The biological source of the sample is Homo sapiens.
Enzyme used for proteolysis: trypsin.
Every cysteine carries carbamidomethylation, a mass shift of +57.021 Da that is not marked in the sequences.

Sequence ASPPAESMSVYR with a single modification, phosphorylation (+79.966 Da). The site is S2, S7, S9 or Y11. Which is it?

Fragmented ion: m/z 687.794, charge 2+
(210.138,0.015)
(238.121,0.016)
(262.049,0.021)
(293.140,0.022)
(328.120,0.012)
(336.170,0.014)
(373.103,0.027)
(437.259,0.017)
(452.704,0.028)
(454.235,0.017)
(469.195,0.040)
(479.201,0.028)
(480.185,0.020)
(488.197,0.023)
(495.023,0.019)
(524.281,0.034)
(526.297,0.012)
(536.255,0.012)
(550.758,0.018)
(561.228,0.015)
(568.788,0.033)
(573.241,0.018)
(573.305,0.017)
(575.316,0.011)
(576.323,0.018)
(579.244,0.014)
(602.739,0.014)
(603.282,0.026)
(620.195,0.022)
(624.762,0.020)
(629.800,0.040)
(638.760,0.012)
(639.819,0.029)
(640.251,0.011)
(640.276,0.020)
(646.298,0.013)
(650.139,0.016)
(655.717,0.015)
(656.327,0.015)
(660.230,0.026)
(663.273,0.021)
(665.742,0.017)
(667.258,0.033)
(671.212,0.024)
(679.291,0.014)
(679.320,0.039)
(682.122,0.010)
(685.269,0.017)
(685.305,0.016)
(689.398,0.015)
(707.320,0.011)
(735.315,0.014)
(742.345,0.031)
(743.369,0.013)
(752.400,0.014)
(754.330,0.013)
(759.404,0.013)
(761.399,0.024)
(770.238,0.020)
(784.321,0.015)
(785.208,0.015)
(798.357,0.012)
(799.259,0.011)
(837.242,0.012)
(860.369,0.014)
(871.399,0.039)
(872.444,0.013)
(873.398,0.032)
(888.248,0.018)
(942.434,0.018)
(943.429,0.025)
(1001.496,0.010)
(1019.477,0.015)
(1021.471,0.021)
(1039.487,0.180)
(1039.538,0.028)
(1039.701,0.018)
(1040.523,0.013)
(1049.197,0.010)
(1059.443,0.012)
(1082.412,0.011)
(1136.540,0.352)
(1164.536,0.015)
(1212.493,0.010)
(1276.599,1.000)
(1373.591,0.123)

The evidence from y7 at 871.399, y9 at 1039.487 and y10 at 1136.540 fits S2 and not S7. y7 at 871.399, y9 at 1039.487 and y10 at 1136.540 will fit S2 but will not fit S9. It is S2, and not Y11, that fits y7 at 871.399, y9 at 1039.487 and y10 at 1136.540. The site turns out to be S2: AS(ph)PPAESMSVYR.

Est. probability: 0.99
Matched peaks:
b3-H3PO4: 238.121
y4: 524.281
y11-H3PO4++: 603.282
y6: 742.345
y7: 871.399
y8: 942.434
y9-H2O: 1021.471
y9: 1039.487
y10: 1136.540